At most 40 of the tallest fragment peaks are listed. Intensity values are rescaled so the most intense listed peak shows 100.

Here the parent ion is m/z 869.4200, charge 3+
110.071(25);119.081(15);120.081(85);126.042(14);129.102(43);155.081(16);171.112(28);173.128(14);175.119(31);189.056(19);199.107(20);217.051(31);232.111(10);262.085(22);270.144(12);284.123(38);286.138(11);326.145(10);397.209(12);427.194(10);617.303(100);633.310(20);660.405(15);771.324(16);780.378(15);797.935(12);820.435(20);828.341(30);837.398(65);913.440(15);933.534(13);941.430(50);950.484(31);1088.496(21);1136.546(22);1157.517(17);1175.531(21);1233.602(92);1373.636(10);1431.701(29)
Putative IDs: {"STHTTNEGIFSPTPGELGFSSFHR": "strong, 90%"}
Elemental formula: C115H168N32O38
Error: +7.1 ppm
Matched intensity: 78%
Backbone bonds with an ion: 14 of 23
Organism: Homo sapiens
Residues whose order the peaks leave open: S1-H3, T5-E7, P12-T13, G15-E16, S20-H23
Identified fragments:
H immonium: 110.07
F immonium: 120.08
internal PG: 155.08
internal GI: 171.11
y1: 175.12
internal PT: 199.11
internal PGE: 284.12
internal SPT: 286.14
b3: 326.15
internal PGEL: 397.21
b4: 427.19
y11(2+): 617.30
y5: 633.31
b7: 771.32
y6: 780.38
b8: 828.34
y7: 837.40
a9: 913.44
b9: 941.43
y8: 950.48
b10: 1088.50
y10: 1136.55
b11-H2O: 1157.52
b11: 1175.53
y11: 1233.60
b13: 1373.64
y13: 1431.70

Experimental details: Source species: Homo sapiens. The sample: material: urine; clinical group: healthy; extract: protein fraction (ultrafiltration retentate, digested); fraction: fraction 7-9; method: LC-MS/MS, Q Exactive. Peptide fragmentation: HCD.